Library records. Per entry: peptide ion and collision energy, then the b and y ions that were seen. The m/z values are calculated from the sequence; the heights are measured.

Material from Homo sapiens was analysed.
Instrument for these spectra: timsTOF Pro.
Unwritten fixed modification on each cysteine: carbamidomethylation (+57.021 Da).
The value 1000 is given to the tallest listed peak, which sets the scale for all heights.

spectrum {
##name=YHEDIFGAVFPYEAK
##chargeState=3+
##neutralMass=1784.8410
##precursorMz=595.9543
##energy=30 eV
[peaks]
862.373|1000 [b7]
933.410|809 [b8]
754.377|800 [y6]
607.309|727 [y5]
658.283|718 [b5]
805.352|709 [b6]
981.504|400 [y9]
}

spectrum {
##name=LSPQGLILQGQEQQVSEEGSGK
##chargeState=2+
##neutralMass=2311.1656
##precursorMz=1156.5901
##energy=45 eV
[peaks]
920.432|1000 [y9]
709.424|959 [b7]
950.567|949 [b9]
792.373|898 [y8]
1007.588|857 [b10]
477.230|786 [y5]
606.273|725 [y6]
693.305|704 [y7]
1362.613|633 [y13]
822.508|571 [b8]
1177.533|500 [y11]
596.340|214 [b6]
}

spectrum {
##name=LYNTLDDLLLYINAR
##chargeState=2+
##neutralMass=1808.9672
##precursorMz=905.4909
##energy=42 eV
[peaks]
636.346|1000 [y5]
862.515|892 [y7]
749.430|737 [y6]
1174.635|531 [b10]
975.599|480 [y8]
1205.652|440 [y10]
835.383|437 [b7]
1090.625|369 [y9]
473.283|363 [y4]
360.199|329 [y3]
246.156|309 [y2]
492.245|277 [b4]
1061.551|277 [b9]
391.198|274 [b3]
277.155|251 [b2]
605.329|237 [b5]
720.356|197 [b6]
948.467|191 [b8]
1318.737|171 [y11]
1419.784|151 [y12]
1337.699|120 [b11]
1533.827|114 [y13]
1696.891|26 [y14]
}

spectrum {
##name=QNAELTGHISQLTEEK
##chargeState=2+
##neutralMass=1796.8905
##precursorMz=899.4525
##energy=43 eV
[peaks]
506.246|1000 [y4]
443.188|983 [b4]
619.330|614 [y5]
747.388|545 [y6]
834.420|432 [y7]
1355.717|369 [y12]
657.320|358 [b6]
1141.585|216 [y10]
1242.632|159 [y11]
964.485|131 [b9]
1084.563|51 [y9]
}

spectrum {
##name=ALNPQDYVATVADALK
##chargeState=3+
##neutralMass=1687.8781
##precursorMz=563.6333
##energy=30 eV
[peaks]
639.310|1000 [b6]
359.211|658 [y7(2+)]
802.373|549 [b7]
695.864|516 [y13(2+)]
717.414|495 [y7]
616.366|446 [y6]
517.298|375 [y5]
788.451|293 [y8]
972.479|272 [b9]
1050.583|272 [y10]
446.261|60 [y4]
887.520|60 [y9]
}

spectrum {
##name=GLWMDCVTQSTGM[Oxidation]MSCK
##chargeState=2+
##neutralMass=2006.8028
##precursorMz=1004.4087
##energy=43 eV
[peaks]
357.192|1000 [b3]
917.353|845 [y8]
763.290|723 [b6]
1520.585|703 [y13]
525.216|567 [y4]
729.273|567 [y6]
394.175|493 [y3]
1091.465|459 [b9]
963.406|419 [b8]
830.320|378 [y7]
1045.411|372 [y9]
1405.558|372 [y12]
488.233|338 [b4]
862.359|338 [b7]
1178.497|324 [b10]
1701.674|324 [b15]
1245.527|284 [y11]
1146.459|257 [y10]
1279.545|61 [b11]
}

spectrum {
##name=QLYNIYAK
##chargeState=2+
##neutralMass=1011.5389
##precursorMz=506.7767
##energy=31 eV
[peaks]
381.213|1000 [y3]
608.340|911 [y5]
242.150|744 [b2]
494.297|660 [y4]
218.150|635 [y2]
884.488|399 [y7]
771.404|350 [y6]
866.441|44 [b7]
}

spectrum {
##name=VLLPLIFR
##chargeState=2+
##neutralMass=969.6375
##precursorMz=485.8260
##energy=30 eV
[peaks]
645.408|1000 [y5]
758.492|460 [y6]
548.355|365 [y4]
435.271|313 [y3]
213.160|161 [b2]
326.244|127 [b3]
871.576|98 [y7]
322.187|86 [y2]
}

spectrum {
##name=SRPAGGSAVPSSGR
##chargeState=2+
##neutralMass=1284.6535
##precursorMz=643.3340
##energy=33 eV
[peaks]
874.438|1000 [y10]
783.411|932 [b9]
1042.528|716 [y12]
1111.549|705 [b13]
503.257|511 [y5]
}

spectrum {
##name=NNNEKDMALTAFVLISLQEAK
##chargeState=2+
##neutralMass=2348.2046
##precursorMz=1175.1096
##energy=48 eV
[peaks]
788.451|1000 [y7]
917.378|688 [b8]
343.136|672 [b3]
475.251|606 [y4]
715.301|541 [b6]
1319.757|221 [y12]
846.341|107 [b7]
}

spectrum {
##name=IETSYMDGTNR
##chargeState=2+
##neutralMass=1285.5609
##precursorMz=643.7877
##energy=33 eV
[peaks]
693.298|1000 [y6]
1044.442|886 [y9]
447.231|740 [y4]
856.362|639 [y7]
562.258|494 [y5]
943.394|375 [y8]
243.134|329 [b2]
1173.484|236 [y10]
594.277|101 [b5]
840.344|91 [b7]
431.214|34 [b4]
390.210|25 [y3]
}

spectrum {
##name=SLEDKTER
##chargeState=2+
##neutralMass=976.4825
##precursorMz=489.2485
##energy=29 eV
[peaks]
777.374|1000 [y6]
405.209|601 [y3]
533.304|427 [y4]
890.458|393 [y7]
648.331|264 [y5]
}